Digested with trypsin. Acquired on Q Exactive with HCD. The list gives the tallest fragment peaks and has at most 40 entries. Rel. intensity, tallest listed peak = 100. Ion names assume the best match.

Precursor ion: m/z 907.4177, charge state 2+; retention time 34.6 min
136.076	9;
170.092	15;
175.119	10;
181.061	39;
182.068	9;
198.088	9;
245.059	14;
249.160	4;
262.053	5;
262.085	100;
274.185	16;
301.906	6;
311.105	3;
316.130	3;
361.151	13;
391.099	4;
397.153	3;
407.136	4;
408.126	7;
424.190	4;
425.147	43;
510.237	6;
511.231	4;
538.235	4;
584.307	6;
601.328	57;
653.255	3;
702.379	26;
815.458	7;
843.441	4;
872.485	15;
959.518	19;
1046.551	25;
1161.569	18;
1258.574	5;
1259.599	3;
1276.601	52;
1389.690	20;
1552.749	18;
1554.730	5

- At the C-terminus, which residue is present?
  It is arginine (R).

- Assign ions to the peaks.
  175.119 y1, 274.185 y2, 601.328 y5, 702.379 y6, 815.458 y7, 872.485 y8, 959.518 y9, 1046.551 y10, 1161.569 y11, 1276.601 y12, 1389.690 y13, 1552.749 y14, 262.085 b2, 425.147 b3, 538.235 b4, 653.255 b5, 584.307 y5-NH3, 1258.574 y12-H2O, 1259.599 y12-NH3, 198.088 b2-CH4SO, 245.059 b2-NH3, 361.151 b3-CH4SO, 407.136 b3-H2O, 408.126 b3-NH3, 397.153 a3, 510.237 a4, 311.105 int. M(ox)Y, 424.190 int. M(ox)YI, 136.076 immonium Y

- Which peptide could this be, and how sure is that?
    NM(ox)YIDDSSGLTPTEVR, 0.99